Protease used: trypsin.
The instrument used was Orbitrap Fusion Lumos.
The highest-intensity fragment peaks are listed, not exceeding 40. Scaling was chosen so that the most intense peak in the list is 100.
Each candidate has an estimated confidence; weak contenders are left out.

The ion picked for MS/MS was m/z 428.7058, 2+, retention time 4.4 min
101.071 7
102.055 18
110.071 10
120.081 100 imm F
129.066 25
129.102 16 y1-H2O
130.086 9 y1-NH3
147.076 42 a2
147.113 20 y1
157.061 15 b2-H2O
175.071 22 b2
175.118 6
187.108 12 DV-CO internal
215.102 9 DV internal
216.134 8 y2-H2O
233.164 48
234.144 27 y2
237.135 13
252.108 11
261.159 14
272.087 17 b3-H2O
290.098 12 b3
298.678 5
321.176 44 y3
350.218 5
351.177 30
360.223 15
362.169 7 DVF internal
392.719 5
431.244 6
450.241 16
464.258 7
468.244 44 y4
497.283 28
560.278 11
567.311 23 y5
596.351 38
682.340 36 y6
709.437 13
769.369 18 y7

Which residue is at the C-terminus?
K, that is, lysine.

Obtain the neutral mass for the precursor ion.
Applying (m/z − 1.00728) × 2 yields 855.397 Da.

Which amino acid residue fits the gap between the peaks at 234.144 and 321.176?
gap=87.032; residue=serine (S); residue mass=87.032

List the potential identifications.
SSDVFSSK
P(correct): 99%

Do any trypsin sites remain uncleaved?
No missed cleavages.